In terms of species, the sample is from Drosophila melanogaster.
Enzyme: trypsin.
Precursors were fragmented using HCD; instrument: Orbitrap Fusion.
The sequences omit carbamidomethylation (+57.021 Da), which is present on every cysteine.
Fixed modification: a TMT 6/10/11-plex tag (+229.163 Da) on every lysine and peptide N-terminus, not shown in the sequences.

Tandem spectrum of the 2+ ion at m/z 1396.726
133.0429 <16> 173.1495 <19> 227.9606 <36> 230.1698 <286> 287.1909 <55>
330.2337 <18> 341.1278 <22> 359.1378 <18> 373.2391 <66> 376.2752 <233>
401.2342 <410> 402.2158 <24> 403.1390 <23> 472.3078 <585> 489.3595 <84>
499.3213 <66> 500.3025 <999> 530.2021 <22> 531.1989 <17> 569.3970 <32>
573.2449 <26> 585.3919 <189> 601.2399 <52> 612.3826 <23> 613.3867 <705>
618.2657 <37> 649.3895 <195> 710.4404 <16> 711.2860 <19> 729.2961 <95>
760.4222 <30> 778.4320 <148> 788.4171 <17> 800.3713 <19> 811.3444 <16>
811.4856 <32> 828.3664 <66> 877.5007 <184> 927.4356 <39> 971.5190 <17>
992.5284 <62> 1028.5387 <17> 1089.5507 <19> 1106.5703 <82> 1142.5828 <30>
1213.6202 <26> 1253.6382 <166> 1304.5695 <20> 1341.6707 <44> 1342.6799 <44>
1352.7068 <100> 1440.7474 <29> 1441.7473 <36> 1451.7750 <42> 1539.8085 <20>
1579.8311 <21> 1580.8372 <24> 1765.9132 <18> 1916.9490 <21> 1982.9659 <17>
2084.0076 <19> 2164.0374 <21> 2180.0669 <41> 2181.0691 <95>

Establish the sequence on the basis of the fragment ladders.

The precursor is at m/z 1396.726, its charge is 2+, and its neutral mass is 2791.437 Da.

y series, read from the C-terminus, starting from water plus a proton (19.018):
y1 376.2752: +357.2574 = K(+229.16)
y2 489.3595: +113.0843 = L/I
y3 649.3895: +160.0300 = C(+57.02)
y4 778.4320: +129.0425 = E
y5 877.5007: +99.0687 = V
y6 992.5284: +115.0277 = D
y7 1106.5703: +114.0419 = N
y8 1253.6382: +147.0679 = F
y9 1352.7068: +99.0686 = V
y10 1451.7750: +99.0682 = V
y11 1579.8311: +128.0561 = Q
y? 2180.0669: +600.2358 = an unresolved gap
From the last y ion to the intact peptide (MH+): 612.38 = an unresolved gap

b ions: N-terminus first, starting mass one proton (1.007):
b1 287.1909: +286.1836 = G with the terminal +229.16
b2 401.2342: +114.0433 = N
b3 500.3025: +99.0683 = V
b4 613.3867: +113.0842 = L/I
b5 710.4404: +97.0537 = P
b6 811.4856: +101.0452 = T
b7 971.5190: +160.0334 = C(+57.02)
b8 1028.5387: +57.0197 = G
b? 1142.5828: +114.0441 = possibly N, or G + G
b? 1213.6202: +71.0374 = A
b? 1341.6707: +128.0505 = Q
b? 1440.7474: +99.0767 = V
b? 1539.8085: +99.0611 = V

What the steps support is GNVLPTCG[gap 114.0441]AQVVFNDVECLK; they leave the rest open. L stands for leucine or isoleucine, which have the same mass.

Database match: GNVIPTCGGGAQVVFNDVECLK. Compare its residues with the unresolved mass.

GG weighs 114.043, for the gap of 114.0441.
The peptide's calculated mass is 2791.440 Da.

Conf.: near certain
Identified fragments: 133.0429 (C(cam) immonium), 230.1698 (tag ion), 287.1909 (b(1)), 341.1278 (int(PTC-H2O)), 359.1378 (int(PTC)), 373.2391 (a(2)), 376.2752 (y(1)), 401.2342 (b(2)), 472.3078 (a(3)), 489.3595 (y(2)), 500.3025 (b(3)), 530.2021 (int(PTCGGG)), 585.3919 (a(4)), 613.3867 (b(4)), 649.3895 (y(3)), 710.4404 (b(5)), 760.4222 (y(4)-H2O), 778.4320 (y(4)), 811.4856 (b(6)), 877.5007 (y(5)), 971.5190 (b(7)), 992.5284 (y(6)), 1028.5387 (b(8)), 1089.5507 (y(7)-NH3), 1106.5703 (y(7)), 1142.5828 (b(10)), 1213.6202 (b(11)), 1253.6382 (y(8)), 1341.6707 (b(12)), 1342.6799 (b(12) isotope), 1352.7068 (y(9)), 1440.7474 (b(13)), 1441.7473 (b(13) isotope), 1451.7750 (y(10)), 1539.8085 (b(14)), 1579.8311 (y(11)), 1580.8372 (y(11) isotope), 2180.0669 (y(18)), 2181.0691 (y(18) isotope)